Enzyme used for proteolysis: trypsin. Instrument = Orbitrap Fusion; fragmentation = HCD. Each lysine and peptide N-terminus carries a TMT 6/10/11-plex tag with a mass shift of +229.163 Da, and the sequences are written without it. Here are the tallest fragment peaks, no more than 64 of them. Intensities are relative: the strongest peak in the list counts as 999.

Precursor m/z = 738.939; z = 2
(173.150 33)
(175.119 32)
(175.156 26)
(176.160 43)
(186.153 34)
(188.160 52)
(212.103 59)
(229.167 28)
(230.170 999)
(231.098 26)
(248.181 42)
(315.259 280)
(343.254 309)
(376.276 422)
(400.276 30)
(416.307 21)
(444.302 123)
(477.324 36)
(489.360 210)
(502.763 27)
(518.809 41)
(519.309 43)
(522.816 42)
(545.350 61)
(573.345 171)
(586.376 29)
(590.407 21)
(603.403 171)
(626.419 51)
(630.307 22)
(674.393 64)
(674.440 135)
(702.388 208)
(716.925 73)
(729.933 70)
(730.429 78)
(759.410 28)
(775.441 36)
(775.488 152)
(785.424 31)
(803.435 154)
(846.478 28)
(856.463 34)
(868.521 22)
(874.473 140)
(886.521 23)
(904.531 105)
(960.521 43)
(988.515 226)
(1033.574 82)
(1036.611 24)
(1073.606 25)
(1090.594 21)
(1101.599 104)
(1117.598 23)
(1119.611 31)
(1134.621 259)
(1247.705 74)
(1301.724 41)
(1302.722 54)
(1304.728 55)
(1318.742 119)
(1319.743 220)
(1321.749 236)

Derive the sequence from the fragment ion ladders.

Converting the precursor at m/z 738.939 (2+) to neutral mass gives 1475.863 Da.

The y series goes from the C-terminus, and its starting value is water plus a proton (19.018):
y1 376.276: +357.258 = K(+229.16)
y2 489.360: +113.084 = L/I
y3 603.403: +114.043 = N
y4 674.440: +71.037 = A
y5 775.488: +101.048 = T
y6 904.531: +129.043 = E
y7 1033.574: +129.043 = E
y8 1134.621: +101.047 = T
Taking the last y ion from MH+ leaves 342.25 = L/I with the terminal +229.16

b series from the N-terminal end, starting value H+ (1.007):
b1 343.254: +342.247 = L/I with the terminal +229.16
b2 444.302: +101.048 = T
b3 573.345: +129.043 = E
b4 702.388: +129.043 = E
b5 803.435: +101.047 = T
b6 874.473: +71.038 = A
b7 988.515: +114.042 = N
b8 1101.599: +113.084 = L/I
Delta mass, final b ion to full peptide (MH+ minus water): 357.26 = K(+229.16)

This spectrum was matched to ITEETANLK, which has a computed mass of 1475.860 Da. The masses do not tell L from I, so that choice is not read from the ladders.

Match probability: 0.99
Peak annotations:
230.170	whole tag
231.098	int. TE
315.259	a1
343.254	b1
376.276	y1
416.307	a2
444.302	b2
489.360	y2
545.350	a3
573.345	b3
586.376	y3-17
603.403	y3
674.393	a4
674.440	y4
702.388	b4
729.933	parent-18^2+
730.429	parent-17^2+
775.441	a5
775.488	y5
785.424	b5-18
803.435	b5
846.478	a6
856.463	b6-18
874.473	b6
886.521	y6-18
904.531	y6
960.521	a7
988.515	b7
1033.574	y7
1073.606	a8
1101.599	b8
1117.598	y8-17
1134.621	y8